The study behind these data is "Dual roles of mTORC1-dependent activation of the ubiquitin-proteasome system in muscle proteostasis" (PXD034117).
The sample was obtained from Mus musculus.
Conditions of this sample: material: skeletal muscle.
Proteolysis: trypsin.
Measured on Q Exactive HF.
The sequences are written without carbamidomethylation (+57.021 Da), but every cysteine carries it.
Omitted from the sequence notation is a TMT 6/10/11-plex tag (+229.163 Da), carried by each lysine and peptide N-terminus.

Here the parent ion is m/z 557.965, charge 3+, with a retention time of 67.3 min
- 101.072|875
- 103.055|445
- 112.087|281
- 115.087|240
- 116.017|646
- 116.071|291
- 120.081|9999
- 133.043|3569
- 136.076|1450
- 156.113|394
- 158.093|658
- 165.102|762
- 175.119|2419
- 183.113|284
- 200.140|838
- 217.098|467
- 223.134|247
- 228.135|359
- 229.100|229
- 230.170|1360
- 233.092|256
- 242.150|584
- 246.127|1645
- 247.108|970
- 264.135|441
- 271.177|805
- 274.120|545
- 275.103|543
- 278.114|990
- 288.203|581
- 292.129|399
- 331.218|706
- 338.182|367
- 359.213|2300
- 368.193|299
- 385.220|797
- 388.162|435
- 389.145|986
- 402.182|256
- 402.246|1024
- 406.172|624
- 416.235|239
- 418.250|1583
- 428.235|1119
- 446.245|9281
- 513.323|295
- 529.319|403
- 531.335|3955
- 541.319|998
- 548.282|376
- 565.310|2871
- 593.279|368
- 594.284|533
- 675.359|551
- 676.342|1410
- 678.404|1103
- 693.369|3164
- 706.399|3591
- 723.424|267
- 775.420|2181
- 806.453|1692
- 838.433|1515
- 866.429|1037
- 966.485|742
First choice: ESIFCIQYNIR [99%]
Modifications: only the fixed ones
Formula: C72[13C]4H119N18[15N]O21S
Calculated monoisotopic mass: 1670.8653 Da
Backbone bonds with an ion: 9 of 10
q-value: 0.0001
Ion assignments: y1 (175.119), y2 (288.203), y3 (402.246), y4 (565.310), y5 (693.369), y6 (806.453), y7 (966.485), b1 (359.213), b2 (446.245), b4 (706.399), b5 (866.429), y1-NH3 (158.093), y2-NH3 (271.177), y3-NH3 (385.220), y4-NH3 (548.282), y5-NH3 (676.342), b2-H2O (428.235), b3-H2O (541.319), a1 (331.218), a2 (418.250), a3 (531.335), a4 (678.404), a5 (838.433), NI-CO internal (200.140), NI internal (228.135), IQ internal (242.150), CI-CO internal (246.127), QY-CO internal (264.135), CI internal (274.120), YN internal (278.114), QY internal (292.129), CIQ internal (402.182), QYN internal (406.172), Imm-Q (101.072), Imm-R-NH3 (112.087), Imm-F (120.081), Imm-C(cam) (133.043), Imm-Y (136.076), intact tag (230.170)